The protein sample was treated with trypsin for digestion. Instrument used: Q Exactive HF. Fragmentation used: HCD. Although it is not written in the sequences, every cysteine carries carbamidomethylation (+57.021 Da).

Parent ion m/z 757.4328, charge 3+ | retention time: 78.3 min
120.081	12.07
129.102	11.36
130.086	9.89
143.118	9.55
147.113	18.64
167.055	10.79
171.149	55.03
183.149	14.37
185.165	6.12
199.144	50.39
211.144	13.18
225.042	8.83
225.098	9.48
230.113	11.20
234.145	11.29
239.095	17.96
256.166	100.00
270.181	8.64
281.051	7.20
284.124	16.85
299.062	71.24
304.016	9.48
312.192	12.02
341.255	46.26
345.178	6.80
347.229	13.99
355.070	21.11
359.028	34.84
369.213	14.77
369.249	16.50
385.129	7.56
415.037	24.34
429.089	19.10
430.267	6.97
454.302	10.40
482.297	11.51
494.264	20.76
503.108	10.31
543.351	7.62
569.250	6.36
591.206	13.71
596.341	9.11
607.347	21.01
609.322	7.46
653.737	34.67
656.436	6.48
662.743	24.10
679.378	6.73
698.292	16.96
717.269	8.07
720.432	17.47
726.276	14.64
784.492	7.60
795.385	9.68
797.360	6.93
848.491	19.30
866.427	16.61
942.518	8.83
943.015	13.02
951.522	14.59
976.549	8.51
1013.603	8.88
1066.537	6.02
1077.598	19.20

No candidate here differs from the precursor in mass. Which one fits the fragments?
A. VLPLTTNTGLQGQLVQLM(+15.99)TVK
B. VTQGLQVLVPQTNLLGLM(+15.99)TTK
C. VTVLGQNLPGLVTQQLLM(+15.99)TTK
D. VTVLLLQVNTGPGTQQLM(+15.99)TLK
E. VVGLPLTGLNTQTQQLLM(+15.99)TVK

VVGLPLTGLNTQTQQLLM(+15.99)TVK, candidate E. Matching b and y ions: 4 for A, 2 for B, 2 for C, 1 for D and 12 for E.

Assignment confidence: 99%
Assignments: y_1-18 (129.102), y_1-17 (130.086), y_1 (147.113), a_2 (171.149), b_2 (199.144), b_3 (256.166), int. VGL (270.181), int. PLT (312.192), a_4 (341.255), y_3 (347.229), int. PLTG (369.213), b_4 (369.249), y_4-64 (430.267), int. PLTGL (482.297), y_4 (494.264), y_5-64 (543.351), int. PLTGLN (596.341), y_5 (607.347), y_6-64 (656.436), y_6 (720.432), y_7-64 (784.492), y_7 (848.491), y_17-18^2+ (942.518), y_17-17^2+ (943.015), y_17^2+ (951.522), y_8 (976.549), y_9-64 (1013.603), y_9 (1077.598)